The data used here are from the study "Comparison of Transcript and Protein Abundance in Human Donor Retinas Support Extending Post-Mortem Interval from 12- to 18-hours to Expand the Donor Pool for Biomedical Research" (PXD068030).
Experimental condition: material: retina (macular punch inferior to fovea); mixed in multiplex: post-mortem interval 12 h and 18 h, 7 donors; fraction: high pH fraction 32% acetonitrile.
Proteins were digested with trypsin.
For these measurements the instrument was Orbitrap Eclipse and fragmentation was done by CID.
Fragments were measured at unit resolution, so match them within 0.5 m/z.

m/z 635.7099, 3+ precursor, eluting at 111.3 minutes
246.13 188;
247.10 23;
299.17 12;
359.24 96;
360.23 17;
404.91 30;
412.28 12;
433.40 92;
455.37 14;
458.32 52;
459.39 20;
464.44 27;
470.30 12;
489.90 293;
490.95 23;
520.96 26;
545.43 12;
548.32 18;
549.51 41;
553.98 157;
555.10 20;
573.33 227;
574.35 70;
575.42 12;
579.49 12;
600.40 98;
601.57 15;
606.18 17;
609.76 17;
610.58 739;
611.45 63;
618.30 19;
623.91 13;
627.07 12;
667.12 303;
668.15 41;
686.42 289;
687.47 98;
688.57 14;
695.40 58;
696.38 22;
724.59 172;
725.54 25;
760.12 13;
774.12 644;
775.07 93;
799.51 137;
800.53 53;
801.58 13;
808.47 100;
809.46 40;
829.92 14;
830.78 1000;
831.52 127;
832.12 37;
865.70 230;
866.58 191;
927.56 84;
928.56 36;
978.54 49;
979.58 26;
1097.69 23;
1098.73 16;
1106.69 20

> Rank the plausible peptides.
[+304.2071]-NEFIGLQLLDVLAR [0.99]

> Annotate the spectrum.
* 246.13 = y2
* 359.24 = y3
* 360.23 = y3 isotope
* 433.40 = b5++
* 458.32 = y4
* 459.39 = y4 isotope
* 464.44 = y8++
* 489.90 = b6++
* 520.96 = y9++
* 549.51 = y10++
* 553.98 = b7++
* 573.33 = y5
* 574.35 = y5 isotope
* 610.58 = b8++
* 667.12 = b9++
* 686.42 = y6
* 687.47 = y6 isotope
* 695.40 = b3
* 696.38 = b3 isotope
* 724.59 = b10++
* 774.12 = b11++
* 799.51 = y7
* 800.53 = y7 isotope
* 808.47 = b4
* 809.46 = b4 isotope
* 830.78 = b12++
* 927.56 = y8
* 928.56 = y8 isotope
* 978.54 = b6
* 979.58 = b6 isotope
* 1097.69 = y10
* 1098.73 = y10 isotope